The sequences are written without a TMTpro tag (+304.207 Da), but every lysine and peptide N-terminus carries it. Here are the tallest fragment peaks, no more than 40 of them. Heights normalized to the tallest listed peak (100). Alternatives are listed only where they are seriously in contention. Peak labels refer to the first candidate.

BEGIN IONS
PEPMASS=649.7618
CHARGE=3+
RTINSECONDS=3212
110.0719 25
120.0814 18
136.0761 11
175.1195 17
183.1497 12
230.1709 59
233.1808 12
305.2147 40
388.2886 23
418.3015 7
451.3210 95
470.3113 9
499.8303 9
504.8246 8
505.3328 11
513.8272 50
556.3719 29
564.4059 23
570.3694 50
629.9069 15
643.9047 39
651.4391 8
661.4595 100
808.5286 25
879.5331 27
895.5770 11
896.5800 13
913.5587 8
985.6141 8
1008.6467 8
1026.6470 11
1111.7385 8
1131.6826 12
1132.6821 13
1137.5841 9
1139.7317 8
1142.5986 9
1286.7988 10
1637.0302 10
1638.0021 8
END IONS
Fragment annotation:
  451.3210 y1 +K
  564.4059 y2 +I
  661.4595 y3 +P
  808.5286 y4 +F
  1008.6467 y6 +SL
  504.8246 y6 2+
  470.3113 b3 2+ +KTT
  1026.6470 b4 +S
  513.8272 b4 2+
  1139.7317 b5 +L
  570.3694 b5 2+
  1286.7988 b6 +F
  643.9047 b6 2+
  1111.7385 a5
  120.0814 imm(F)
  305.2147 intact tag
Best match: KTTSLFPIK (prob. 90%)
Formula: C73[13C]21H158N14[15N]6O22
Theoretical neutral mass: 1946.2386 Da
Precursor mass error: +12.8 ppm
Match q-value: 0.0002
Protein match: Sorting nexin-1 (Snx1, Q9WV80)
Position in protein: 61-69
Species: Mus musculus

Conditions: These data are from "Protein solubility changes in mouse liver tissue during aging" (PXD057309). Species sampled: Mus musculus. The sample: run type: fraction series; material: liver; fraction: 22. Enzyme: trypsin. How were the spectra acquired? On Orbitrap Exploris 480, using HCD.